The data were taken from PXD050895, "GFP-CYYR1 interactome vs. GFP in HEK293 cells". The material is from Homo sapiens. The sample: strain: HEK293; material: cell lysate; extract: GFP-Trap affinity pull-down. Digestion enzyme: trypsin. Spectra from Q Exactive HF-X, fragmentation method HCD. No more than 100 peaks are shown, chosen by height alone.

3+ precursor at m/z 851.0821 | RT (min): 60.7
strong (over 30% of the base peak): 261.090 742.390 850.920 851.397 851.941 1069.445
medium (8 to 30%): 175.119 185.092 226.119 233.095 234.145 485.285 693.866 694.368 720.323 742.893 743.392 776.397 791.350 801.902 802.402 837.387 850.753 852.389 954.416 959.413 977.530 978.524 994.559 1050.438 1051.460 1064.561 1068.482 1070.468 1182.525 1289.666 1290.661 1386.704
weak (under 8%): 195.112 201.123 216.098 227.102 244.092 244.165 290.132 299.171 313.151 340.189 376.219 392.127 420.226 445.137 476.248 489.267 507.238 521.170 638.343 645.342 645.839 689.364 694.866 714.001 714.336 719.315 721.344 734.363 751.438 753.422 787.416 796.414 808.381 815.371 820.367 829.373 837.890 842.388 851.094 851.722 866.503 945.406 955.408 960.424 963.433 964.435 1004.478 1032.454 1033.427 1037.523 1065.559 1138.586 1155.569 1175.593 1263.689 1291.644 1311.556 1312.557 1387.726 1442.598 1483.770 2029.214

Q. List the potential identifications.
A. EMSDLNKYSPPPQSPELYVAASK
Certainty: very high

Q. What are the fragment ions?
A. [(233.095, "a2"), (234.145, "y2"), (261.090, "b2"), (313.151, "internal PQS"), (340.189, "internal PEL"), (376.219, "y4"), (420.226, "internal PPPQ"), (445.137, "b4-18"), (476.248, "internal KYSP"), (489.267, "y9^2"), (638.343, "y6"), (645.342, "y12^2"), (645.839, "y12^2 M+1"), (693.866, "y13^2"), (694.368, "y13^2 M+1"), (694.866, "y13^2 M+2"), (742.390, "y14^2"), (742.893, "y14^2 M+1"), (743.392, "y14^2 M+2"), (751.438, "y7"), (963.433, "b8-18"), (964.435, "b8-18 M+1"), (977.530, "y9"), (1050.438, "b9-18"), (1051.460, "b9-17"), (1064.561, "y10"), (1065.559, "y10 M+1"), (1068.482, "b9"), (1175.593, "y11-17"), (1289.666, "y12"), (1290.661, "y12 M+1"), (1386.704, "y13"), (1483.770, "y14")]